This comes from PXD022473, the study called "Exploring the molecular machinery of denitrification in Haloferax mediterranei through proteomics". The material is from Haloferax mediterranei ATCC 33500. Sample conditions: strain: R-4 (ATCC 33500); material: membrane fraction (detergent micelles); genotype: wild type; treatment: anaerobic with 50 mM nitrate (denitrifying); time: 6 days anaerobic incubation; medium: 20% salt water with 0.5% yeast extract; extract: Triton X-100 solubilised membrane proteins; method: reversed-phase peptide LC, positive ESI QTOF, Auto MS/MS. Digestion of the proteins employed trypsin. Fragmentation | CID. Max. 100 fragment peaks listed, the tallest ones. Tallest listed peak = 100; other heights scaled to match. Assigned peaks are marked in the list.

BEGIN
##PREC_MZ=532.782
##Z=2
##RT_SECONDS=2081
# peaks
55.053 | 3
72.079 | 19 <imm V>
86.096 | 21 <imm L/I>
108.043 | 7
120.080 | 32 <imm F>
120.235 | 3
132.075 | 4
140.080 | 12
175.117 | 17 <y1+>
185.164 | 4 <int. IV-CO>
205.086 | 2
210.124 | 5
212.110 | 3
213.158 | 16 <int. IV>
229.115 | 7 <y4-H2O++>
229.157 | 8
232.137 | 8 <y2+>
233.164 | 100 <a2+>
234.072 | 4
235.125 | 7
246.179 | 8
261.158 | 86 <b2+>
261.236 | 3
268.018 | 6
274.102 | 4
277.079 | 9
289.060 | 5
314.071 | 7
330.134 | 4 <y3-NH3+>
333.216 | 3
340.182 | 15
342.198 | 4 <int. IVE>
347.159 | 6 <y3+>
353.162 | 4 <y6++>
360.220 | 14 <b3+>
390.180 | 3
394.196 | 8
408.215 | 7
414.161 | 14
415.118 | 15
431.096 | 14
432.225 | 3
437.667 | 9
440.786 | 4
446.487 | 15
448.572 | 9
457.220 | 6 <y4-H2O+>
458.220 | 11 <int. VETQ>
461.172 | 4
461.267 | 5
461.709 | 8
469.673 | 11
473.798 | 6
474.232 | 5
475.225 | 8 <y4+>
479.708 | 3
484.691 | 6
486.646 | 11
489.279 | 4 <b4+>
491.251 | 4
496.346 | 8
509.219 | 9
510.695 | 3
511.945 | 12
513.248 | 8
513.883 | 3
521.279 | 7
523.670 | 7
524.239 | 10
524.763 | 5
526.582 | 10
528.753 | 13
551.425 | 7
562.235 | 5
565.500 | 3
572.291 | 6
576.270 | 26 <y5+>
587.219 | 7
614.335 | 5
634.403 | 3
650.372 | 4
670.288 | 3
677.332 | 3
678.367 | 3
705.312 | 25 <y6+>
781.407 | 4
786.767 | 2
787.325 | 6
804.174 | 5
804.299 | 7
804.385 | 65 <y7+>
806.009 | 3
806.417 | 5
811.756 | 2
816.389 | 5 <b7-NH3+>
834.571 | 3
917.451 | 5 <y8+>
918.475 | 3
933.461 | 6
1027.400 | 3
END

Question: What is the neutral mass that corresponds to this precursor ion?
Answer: That works out to 1063.549 Da: (m/z − 1.00728) × 2.

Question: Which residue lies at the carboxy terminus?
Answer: Arginine [R].

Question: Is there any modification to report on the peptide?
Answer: None.

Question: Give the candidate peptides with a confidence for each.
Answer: FIVETQDGR (90%)

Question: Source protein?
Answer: NAD(P)/FAD-dependent oxidoreductase (BM92_09930, M0IWL1), residues 113 to 121; the same sequence is also encoded elsewhere (other genes: 1).

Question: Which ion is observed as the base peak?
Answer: Peak at m/z 233.164, assigned a2+: the first 2 residues (FI), charge 1+, minus CO.

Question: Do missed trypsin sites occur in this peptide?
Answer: Missed sites: 0.